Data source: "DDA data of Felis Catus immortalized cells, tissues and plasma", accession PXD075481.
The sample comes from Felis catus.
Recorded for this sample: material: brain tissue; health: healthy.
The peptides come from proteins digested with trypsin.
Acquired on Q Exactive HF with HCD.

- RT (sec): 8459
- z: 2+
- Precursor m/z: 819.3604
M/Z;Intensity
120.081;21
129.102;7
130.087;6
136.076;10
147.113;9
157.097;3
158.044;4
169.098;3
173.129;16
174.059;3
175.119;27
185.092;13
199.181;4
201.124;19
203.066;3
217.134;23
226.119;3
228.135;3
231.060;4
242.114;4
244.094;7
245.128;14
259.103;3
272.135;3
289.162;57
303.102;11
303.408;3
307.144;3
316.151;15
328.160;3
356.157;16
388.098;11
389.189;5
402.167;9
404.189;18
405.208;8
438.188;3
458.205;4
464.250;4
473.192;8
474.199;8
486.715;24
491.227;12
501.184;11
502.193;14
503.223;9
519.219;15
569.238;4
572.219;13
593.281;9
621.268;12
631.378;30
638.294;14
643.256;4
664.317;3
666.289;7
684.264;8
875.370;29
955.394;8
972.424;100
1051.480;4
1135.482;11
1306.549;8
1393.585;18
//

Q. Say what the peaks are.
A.
175.119: y1
289.162: y2
404.189: y3
519.219: y4
875.370: y7
438.188: y7^2
972.424: y8
486.715: y8^2
1135.482: y9
1306.549: y11
1393.585: y12
245.128: b2
503.223: b5
666.289: b6
272.135: y2-NH3
502.193: y4-NH3
955.394: y8-NH3
217.134: a2
638.294: a6
157.097: int(PS-CO)
185.092: int(PS)
203.066: int(DD-CO)
231.060: int(DD)
242.114: int(PSG)
259.103: int(SGN)
356.157: int(PSGN)
569.238: int(PPC[Carbamidomethyl]VD)
684.264: int(PPC[Carbamidomethyl]VDD)
120.081: imm F
136.076: imm Y

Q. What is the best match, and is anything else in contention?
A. FPSGNYPPC[Carbamidomethyl]VDDNR
P(correct): 0.99